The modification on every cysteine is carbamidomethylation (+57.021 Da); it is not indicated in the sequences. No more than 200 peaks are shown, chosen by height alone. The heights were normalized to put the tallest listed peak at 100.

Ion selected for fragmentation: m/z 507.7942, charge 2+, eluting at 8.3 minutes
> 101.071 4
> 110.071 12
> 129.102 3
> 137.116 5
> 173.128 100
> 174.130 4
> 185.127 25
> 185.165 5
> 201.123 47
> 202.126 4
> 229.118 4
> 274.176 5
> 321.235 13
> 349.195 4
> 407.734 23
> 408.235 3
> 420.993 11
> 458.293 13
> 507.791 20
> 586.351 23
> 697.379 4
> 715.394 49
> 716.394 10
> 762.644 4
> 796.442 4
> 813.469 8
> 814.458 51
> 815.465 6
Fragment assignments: 185.127 is y1 | 321.235 is y2 | 458.293 is y3 | 586.351 is y4 | 715.394 is y5 | 814.458 is y6 | 407.734 is y6 2+ | 201.123 is b2 | 697.379 is y5-H2O | 349.195 is y5-H2O 2+ | 173.128 is a2 | 507.791 is parent 2+ | 229.118 is int. VE | 274.176 is int. HK[+8.0142] | 101.071 is imm(Q) | 110.071 is imm(H) | 174.130 is a2 iso1 | 202.126 is b2 iso1 | 408.235 is y6 2+ iso1 | 716.394 is y5 iso1 | 815.465 is y6 iso1
Candidates:
- SLVEQHK[+8.0142]R[+10.0083], firm
Modified residues: a heavy SILAC label on K7 and a heavy SILAC label on R8
Molecular formula: C30[13C]12H73N9[15N]6O13
Calculated mass: 1013.5737 Da
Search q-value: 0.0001
Protein: Nuclear mitotic apparatus protein 1 (NUMA1, Q14980)
Location: 745-752
Measured neutral mass: 1013.574 Da
Order not fixed by the main ion series: S1-L2

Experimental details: Species of origin: Homo sapiens. Experimental condition: strain: HEK293T; material: nuclear extract pull-down; extract: mononucleosome pull-down, in-gel digest; bait: H2AK119ub1 mononucleosome and unmodified H2A mononucleosome mixed. Protein cleavage by trypsin. Spectra were recorded on Q Exactive using HCD fragmentation.